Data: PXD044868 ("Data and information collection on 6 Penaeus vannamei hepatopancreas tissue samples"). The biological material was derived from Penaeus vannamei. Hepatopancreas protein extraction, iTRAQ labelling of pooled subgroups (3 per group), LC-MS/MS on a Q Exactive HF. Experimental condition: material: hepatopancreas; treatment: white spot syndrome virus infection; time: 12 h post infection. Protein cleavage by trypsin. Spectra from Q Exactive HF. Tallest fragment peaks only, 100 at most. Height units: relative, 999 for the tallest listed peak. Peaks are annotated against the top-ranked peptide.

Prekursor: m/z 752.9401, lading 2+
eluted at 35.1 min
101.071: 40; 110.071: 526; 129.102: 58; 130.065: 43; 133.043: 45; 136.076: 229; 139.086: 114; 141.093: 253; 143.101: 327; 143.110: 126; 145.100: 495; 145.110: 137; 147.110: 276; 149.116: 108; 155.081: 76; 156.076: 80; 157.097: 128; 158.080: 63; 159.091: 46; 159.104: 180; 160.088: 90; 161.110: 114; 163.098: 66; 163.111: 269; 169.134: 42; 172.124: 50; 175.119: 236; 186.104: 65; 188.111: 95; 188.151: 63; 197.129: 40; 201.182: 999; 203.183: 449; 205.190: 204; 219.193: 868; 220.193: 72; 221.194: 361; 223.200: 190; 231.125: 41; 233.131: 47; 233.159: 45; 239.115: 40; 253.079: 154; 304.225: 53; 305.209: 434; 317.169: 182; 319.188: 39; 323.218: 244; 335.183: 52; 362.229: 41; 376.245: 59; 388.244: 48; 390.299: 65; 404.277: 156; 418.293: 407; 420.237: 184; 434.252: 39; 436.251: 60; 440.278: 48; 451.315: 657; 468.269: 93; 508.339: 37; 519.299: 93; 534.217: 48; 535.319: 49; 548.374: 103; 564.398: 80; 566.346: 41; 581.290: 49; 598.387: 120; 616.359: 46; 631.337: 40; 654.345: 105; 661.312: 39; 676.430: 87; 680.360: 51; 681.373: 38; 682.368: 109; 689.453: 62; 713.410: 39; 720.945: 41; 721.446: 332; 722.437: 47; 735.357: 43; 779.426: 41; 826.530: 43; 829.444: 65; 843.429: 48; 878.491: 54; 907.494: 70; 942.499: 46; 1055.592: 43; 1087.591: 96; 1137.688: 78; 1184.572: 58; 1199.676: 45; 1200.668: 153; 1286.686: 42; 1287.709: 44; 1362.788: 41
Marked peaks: [(451.315, "y1"), (598.387, "y2"), (713.410, "y3"), (1087.591, "y7"), (418.293, "b1"), (907.494, "b6"), (434.252, "y5-H2O++"), (390.299, "a1"), (305.209, "whole tag")]
Best match: (+304.21)-ITTATDFK(+304.21)
P(correct): 30%
Other contenders: nothing close